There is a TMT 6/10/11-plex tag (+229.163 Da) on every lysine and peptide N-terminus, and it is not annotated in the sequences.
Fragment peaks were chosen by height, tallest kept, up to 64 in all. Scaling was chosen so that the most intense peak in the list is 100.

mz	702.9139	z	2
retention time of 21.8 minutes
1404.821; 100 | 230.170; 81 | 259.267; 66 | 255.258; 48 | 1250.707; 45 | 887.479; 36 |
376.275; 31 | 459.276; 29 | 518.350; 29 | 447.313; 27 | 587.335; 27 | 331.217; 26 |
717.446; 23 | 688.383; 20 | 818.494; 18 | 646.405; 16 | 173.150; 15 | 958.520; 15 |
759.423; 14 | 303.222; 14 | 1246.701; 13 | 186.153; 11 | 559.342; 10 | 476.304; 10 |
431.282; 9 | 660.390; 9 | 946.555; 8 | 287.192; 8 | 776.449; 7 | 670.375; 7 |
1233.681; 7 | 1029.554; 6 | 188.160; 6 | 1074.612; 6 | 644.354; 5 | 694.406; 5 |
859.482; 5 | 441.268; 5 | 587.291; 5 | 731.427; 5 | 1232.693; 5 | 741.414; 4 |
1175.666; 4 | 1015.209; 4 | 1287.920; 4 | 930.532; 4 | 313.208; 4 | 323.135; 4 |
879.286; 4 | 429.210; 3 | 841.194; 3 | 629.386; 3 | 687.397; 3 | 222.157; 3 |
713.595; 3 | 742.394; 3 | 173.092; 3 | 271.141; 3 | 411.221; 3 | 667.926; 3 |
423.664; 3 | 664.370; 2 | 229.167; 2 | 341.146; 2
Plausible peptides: {"TQQTAQAAK": "99%"}
Modified residues: only the fixed ones | Intensity explained: 66% | Bond coverage: 8 of 8 | Measured neutral mass: 1403.813 Da
Peak labels: internal-TA (173.092), whole tag (230.170), internal-AQA (271.141), a1 (303.222), b1 (331.217), y1 (376.275), internal-QQTA (429.210), a2 (431.282), b2-H2O (441.268), y2 (447.313), b2 (459.276), y3 (518.350), a3 (559.342), b3 (587.335), y4-NH3 (629.386), y4 (646.405), a4 (660.390), b4-H2O (670.375), b4 (688.383), precursor-NH3++ (694.406), y5 (717.446), a5 (731.427), b5-H2O (741.414), b5-NH3 (742.394), b5 (759.423), y6 (818.494), a6 (859.482), b6 (887.479), y7 (946.555), b7 (958.520), b8 (1029.554), y8 (1074.612), precursor (1404.821)

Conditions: The sample comes from Lathyrus oleraceus subsp. oleraceus. Experimental condition: material: seed protein isolate. Proteolytic enzyme: trypsin. Spectra were acquired on Q Exactive.